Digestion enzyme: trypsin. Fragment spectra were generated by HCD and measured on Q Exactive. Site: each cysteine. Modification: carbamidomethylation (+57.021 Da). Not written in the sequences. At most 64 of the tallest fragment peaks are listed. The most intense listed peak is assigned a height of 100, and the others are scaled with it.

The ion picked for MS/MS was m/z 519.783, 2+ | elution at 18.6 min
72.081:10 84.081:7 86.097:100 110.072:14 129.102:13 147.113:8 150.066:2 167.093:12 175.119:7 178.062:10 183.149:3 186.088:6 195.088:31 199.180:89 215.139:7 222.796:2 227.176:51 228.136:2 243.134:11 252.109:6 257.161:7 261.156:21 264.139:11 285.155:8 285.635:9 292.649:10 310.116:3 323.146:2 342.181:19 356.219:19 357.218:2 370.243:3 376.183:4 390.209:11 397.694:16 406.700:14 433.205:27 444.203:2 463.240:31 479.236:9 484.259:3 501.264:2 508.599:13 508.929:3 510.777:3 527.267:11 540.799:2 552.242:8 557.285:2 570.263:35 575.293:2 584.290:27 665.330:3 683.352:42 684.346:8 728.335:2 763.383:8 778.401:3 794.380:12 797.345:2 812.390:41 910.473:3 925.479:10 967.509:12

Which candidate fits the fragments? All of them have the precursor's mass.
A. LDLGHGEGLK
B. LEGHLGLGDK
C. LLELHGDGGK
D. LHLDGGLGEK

C, sequence LLELHGDGGK. Matched b and y ions by option: 3 for A, 4 for B, 14 for C and 3 for D.

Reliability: 99%
Explained peaks:
immonium K-NH3	84.081
immonium L/I	86.097
immonium H	110.072
y1-H2O	129.102
y1	147.113
internal-HG-CO	167.093
internal-HG	195.088
a2	199.180
internal-LE-CO	215.139
b2	227.176
internal-LE	243.134
y3	261.156
y6(2+)	285.635
internal-HGD	310.116
y7(2+)	342.181
b3	356.219
y4	376.183
y8-H2O(2+)	397.694
y8(2+)	406.700
y5	433.205
y9(2+)	463.240
precursor-H2O(2+)	510.777
y6	570.263
y7-H2O	665.330
y7	683.352
y8-H2O	794.380
y8	812.390
y9	925.479